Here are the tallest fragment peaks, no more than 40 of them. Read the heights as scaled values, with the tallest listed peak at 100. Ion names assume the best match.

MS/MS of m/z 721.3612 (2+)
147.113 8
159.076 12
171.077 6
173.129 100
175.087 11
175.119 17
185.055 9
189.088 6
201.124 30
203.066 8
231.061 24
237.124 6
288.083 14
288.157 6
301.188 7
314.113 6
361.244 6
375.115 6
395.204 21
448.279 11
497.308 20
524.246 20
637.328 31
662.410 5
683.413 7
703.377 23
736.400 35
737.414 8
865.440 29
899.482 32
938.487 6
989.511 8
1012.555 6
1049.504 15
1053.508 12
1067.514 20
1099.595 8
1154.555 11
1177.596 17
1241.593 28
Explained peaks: 173.129: a2, 201.124: b2, 1241.593: y11, 1177.596: y11-CH4SO, 1053.508: y9, 1154.555: y10, 448.279: y4, 147.113: y1, 989.511: y9-CH4SO, 938.487: y8, 288.157: b3, 361.244: y3, 662.410: y6
Call: SISTDEM[+15.9949]TLSTLK
Probability correct: 99%
Not ruled out: none
PTMs: oxidation on M7
Formula: C59H104N14O25S
Error: +4.2 ppm
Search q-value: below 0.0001
Source protein: Dihydropyrimidine dehydrogenase [NADP(+)] (Dpyd, O89000)
Organism: Rattus norvegicus
Measured neutral mass: 1440.708 Da
Order taken from the database: S1-I2, E6-M7, T8-L9, T11-L12

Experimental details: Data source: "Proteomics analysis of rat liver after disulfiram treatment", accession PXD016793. Sample from Rattus norvegicus. The study asks how long-term dietary disulfiram changes the liver proteome in relation to its anti-obesity effects. Male Sprague-Dawley rats were fed standard diet alone or supplemented with a low or high dose of disulfiram for 12 weeks (8 per group). Livers were analysed by label-free proteomics. Experimental condition: strain: Sprague-Dawley; material: liver; treatment: disulfiram; dose: 100 mg/kg body weight; medium: standard diet; time: 12 weeks. Digested with trypsin. For these measurements the instrument was Q Exactive and fragmentation was done by HCD.